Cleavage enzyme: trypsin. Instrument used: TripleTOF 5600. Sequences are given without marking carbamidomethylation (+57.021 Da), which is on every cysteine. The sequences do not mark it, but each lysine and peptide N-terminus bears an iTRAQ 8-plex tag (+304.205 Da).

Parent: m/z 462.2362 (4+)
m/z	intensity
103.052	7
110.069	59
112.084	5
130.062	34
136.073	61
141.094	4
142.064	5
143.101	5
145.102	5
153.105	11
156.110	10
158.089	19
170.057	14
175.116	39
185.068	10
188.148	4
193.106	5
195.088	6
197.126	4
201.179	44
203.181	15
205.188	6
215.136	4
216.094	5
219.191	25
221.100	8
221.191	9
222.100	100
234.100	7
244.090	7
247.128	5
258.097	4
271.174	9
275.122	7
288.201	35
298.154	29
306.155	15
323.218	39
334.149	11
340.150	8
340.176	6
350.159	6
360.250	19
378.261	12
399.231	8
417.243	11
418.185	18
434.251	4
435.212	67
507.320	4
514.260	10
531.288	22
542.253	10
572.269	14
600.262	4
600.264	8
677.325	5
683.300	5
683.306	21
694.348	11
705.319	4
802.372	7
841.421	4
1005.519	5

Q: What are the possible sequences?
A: IWYHTFYNELR (90%)

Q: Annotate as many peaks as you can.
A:
- 175.116: y1
- 288.201: y2
- 417.243: y3
- 531.288: y4
- 694.348: y5
- 841.421: y6
- 158.089: y1-NH3
- 271.174: y2-NH3
- 399.231: y3-H2O
- 514.260: y4-NH3
- 677.325: y5-NH3
- 110.069: immonium H
- 136.073: immonium Y